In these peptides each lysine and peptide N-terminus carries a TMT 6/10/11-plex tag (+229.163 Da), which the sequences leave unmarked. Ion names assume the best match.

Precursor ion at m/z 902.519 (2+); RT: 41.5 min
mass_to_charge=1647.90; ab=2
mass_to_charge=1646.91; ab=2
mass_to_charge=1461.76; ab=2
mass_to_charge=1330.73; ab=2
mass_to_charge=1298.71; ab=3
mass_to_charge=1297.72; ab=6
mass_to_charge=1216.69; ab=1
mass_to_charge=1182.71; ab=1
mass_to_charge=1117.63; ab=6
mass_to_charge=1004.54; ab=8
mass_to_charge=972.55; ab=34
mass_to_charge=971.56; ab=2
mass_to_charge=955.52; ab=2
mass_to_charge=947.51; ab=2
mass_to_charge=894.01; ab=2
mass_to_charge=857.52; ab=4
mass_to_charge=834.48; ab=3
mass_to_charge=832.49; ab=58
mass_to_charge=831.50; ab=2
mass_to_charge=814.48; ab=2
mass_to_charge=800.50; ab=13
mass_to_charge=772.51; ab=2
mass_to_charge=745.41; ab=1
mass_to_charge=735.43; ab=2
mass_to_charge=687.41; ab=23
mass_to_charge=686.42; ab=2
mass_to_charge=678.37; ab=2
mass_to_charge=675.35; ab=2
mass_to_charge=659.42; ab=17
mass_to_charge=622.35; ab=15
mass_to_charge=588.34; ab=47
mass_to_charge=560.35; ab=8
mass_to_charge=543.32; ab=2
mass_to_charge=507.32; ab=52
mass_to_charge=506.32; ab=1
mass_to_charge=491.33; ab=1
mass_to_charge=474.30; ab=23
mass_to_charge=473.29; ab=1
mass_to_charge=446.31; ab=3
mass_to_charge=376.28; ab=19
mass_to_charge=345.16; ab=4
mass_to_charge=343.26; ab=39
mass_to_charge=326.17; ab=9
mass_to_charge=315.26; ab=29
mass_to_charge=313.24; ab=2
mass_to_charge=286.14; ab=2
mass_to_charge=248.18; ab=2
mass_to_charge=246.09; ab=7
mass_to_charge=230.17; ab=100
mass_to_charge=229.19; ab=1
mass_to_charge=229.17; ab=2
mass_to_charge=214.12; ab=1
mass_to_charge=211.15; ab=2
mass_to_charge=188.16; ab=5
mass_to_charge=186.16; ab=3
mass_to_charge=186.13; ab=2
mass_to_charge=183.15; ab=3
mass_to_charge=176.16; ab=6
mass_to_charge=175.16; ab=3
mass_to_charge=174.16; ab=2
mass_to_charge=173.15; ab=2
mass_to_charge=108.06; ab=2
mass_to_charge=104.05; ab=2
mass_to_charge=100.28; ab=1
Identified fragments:
m/z 104.05: immonium M
m/z 183.15: int(PI-CO)
m/z 186.13: int(NV-CO)
m/z 211.15: int(PI)
m/z 214.12: int(NV)
m/z 230.17: intact tag
m/z 246.09: int(MN)
m/z 286.14: int(LGD)
m/z 315.26: a1
m/z 326.17: int(DPI)
m/z 343.26: b1
m/z 345.16: int(MNV)
m/z 376.28: y1
m/z 446.31: a2
m/z 474.30: b2
m/z 507.32: y2
m/z 560.35: a3
m/z 588.34: b3
m/z 622.35: y3
m/z 659.42: a4
m/z 687.41: b4
m/z 735.43: y4
m/z 772.51: a5
m/z 800.50: b5
m/z 814.48: y5-H2O
m/z 832.49: y5
m/z 857.52: b6
m/z 894.01: p-NH3++
m/z 947.51: y6
m/z 955.52: b7-NH3
m/z 972.55: b7
m/z 1004.54: y7
m/z 1117.63: y8
m/z 1216.69: y9
m/z 1297.72: b10
m/z 1330.73: y10
Top candidate: IMNVLGDPIDMK (confidence 99%)
Chemical formula: C74[13C]8H140N16[15N]2O22S2
Calculated mass: 1803.0040 Da
Intensity explained: 90%
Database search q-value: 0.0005

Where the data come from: The peptides result from digestion with trypsin. Peptides were fragmented with HCD.